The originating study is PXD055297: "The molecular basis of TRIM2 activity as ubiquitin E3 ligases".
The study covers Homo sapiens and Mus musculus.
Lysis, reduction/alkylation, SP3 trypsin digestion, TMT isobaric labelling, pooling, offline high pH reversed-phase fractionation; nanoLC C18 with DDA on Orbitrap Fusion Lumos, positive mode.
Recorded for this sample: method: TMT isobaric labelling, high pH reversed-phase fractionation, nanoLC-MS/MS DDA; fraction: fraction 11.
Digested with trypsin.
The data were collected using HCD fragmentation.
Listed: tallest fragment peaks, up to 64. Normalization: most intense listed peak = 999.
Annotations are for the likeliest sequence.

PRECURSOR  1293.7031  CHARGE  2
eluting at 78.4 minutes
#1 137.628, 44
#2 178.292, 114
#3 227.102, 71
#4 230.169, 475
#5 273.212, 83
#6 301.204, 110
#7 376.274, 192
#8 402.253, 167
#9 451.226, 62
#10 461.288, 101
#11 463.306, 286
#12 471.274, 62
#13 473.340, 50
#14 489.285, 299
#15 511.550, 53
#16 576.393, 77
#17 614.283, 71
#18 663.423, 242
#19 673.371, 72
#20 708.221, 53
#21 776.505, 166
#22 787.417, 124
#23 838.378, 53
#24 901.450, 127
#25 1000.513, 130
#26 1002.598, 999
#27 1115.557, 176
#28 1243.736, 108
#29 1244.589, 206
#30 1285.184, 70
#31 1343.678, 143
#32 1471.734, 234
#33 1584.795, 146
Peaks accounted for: y1 +K(+229.16) (376.274); y2 +S (463.306); y3 +L (576.393); y4 +S (663.423); y5 +I (776.505); y7 +PE (1002.598); y9 +QI (1243.736); b1 +(+229.16)-A (301.204); b2 +T (402.253); b3 +S (489.285); b5 +PS (673.371); b6 +N (787.417); b7 +N (901.450); b8 +V (1000.513); b9 +D (1115.557); b10 +E (1244.589); b11 +V (1343.678); b12 +Q (1471.734); b13 +I (1584.795); b3-18 (471.274); a1 (273.212); a3 (461.288); precursor-17^2 (1285.184); internal-PE (227.102); intact tag (230.169)
Best match: (+229.16)-ATSPSNNVDEVQIPEISLSK(+229.16)
Chance of being right: 99%
Other candidates: -
Formula: C106[13C]8H190N26[15N]2O39 | Error: -1.5 ppm | Bonds covered: 17 of 19 | Protein match: Lysine-rich nucleolar protein 1 (Knop1, Q9Z2Q2) | Protein positions: 55-74 | Organism: Mus musculus | Precursor neutral mass: 2585.392 Da | Stretches of unproven order: P4-S5, P14-E15